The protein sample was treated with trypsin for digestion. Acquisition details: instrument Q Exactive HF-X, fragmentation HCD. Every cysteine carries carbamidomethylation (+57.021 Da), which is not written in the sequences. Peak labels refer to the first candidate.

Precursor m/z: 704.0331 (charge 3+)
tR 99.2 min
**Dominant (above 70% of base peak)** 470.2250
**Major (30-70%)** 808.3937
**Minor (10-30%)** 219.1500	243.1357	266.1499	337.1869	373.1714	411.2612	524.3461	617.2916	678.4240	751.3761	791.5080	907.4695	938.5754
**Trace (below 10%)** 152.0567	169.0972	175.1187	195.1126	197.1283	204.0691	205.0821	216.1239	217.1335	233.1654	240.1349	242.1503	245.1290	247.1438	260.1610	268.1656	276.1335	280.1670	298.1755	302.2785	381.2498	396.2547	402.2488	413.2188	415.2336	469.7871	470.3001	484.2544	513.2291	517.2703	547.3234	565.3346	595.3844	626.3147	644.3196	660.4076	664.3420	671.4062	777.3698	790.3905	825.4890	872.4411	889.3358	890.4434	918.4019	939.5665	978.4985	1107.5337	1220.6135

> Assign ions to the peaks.
y1+ = 175.1187, y3+ = 402.2488, y4+ = 517.2703, y5+ = 664.3420, y6+ = 751.3761, y7+ = 808.3937, y8+ = 907.4695, y9+ = 978.4985, y10+ = 1107.5337, y11+ = 1220.6135, b2+ = 247.1438, b8+ = 777.3698, y7-H2O+ = 790.3905, y8-NH3+ = 890.4434, b4-H2O+ = 415.2336, b9-H2O+ = 872.4411, a2+ = 219.1500, int(GAI) = 242.1503, int(VTDG) = 373.1714

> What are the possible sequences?
FVSVTDGAILEAVGSFDNLR
Confidence: 99%

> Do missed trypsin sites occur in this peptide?
No.

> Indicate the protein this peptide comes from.
Uncharacterized protein (Esi_0006_0077, D8LQF5), residues 95 to 114.

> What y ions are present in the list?
y1, y3, y4, y5, y6, y7, y8, y9, y10 and y11.

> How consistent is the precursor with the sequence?
m/z (calc) = 704.0320; error = +1.5 ppm.